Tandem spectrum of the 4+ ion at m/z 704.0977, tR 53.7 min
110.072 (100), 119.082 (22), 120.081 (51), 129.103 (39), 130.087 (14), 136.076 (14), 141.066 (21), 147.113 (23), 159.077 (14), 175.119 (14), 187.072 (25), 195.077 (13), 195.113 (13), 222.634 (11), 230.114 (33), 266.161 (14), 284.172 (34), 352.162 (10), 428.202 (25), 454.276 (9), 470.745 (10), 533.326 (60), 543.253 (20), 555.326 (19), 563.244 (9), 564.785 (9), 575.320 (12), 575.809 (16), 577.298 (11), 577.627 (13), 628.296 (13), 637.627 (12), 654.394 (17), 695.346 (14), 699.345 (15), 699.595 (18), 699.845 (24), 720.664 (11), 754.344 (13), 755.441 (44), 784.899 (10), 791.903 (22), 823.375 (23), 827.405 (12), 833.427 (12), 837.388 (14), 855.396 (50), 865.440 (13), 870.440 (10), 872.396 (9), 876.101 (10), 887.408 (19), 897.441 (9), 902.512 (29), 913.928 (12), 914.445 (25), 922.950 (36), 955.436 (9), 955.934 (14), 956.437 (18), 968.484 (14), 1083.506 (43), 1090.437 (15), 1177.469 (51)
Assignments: 110.072 = imm(H), 120.081 = imm(F), 129.103 = y1-H2O, 130.087 = y1-NH3, 147.113 = y1, 159.077 = a2, 187.072 = b2, 266.161 = y2-H2O, 284.172 = y2, 428.202 = b8^2, 454.276 = y4, 543.253 = b5, 555.326 = y5, 575.809 = y10-NH3^2, 577.298 = y15^3, 577.627 = y15^3 13C, 637.627 = b17^3, 654.394 = y6, 699.345 = y12^2, 699.595 = parent-NH3^4, 699.845 = parent-NH3^4 13C, 754.344 = b7, 755.441 = y7, 791.903 = y14^2, 823.375 = b15^2, 827.405 = a8, 837.388 = b8-H2O, 855.396 = b8, 865.440 = y15^2, 876.101 = y23^3, 887.408 = b16^2, 902.512 = y8, 914.445 = y24^3, 922.950 = y16^2, 955.934 = b17^2, 956.437 = b17^2 13C, 968.484 = b9, 1083.506 = b10
Suggested sequence: ADEARPNTIDFGKDDQHFTVTGLHK isolated at M+1
Confidence: 0.90
Close rivals: none
Calculated monoisotopic mass: 2811.3576 Da; Share of listed intensity explained: 68%; Backbone bonds with an ion: 18 of 24; Organism: Homo sapiens; Measured neutral mass: 2812.362 Da (M+1 peak)

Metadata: Sample: Homo sapiens. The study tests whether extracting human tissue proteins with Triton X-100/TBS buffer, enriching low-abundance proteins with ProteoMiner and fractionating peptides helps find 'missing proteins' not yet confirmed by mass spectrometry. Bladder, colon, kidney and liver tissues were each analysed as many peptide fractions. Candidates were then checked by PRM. Experimental condition: material: bladder tissue; method: LC-MS/MS, Q Exactive HF. The peptides come from proteins digested with trypsin. The method of fragmentation was HCD.